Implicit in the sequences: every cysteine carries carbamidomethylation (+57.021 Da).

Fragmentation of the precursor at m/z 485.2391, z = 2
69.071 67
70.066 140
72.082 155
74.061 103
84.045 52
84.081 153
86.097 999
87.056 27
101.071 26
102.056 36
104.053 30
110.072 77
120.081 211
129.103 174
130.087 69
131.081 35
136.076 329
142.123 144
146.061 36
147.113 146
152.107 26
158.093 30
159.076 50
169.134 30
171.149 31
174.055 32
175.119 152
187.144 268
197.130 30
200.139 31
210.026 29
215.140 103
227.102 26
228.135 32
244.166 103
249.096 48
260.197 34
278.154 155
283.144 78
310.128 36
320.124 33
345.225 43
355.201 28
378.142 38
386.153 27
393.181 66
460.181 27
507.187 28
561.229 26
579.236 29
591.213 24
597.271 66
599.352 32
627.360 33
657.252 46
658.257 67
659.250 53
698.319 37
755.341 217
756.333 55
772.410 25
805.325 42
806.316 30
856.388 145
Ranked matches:
* ITGTGFDMK: 0.99
Error: -0.1 ppm
Intensity explained: 58%
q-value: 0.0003
Protein's organism: Segatella baroniae
Neutral mass: 968.464 Da
Residues whose order the peaks leave open: G5-F6
Peak assignments:
ion	m/z
y1	147.113
y2	278.154
y3	393.181
y5	597.271
y6	698.319
y7	755.341
y8	856.388
b2	215.140
y1-H2O	129.103
y1-NH3	130.087
b2-H2O	197.130
b4-H2O	355.201
a2	187.144
a3	244.166
internal-TG-CO	131.081
internal-TG	159.076
internal-GFD	320.124
imm(T)	74.061
imm(K-NH3)	84.081
imm(L/I)	86.097
imm(M)	104.053
imm(F)	120.081

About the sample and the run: The material is from Segatella baroniae B14. Sample conditions: strain: B14; material: cells; medium: M2-B. The protease used was trypsin. Mass spectrometer: Q Exactive HF. Fragmentation method: HCD.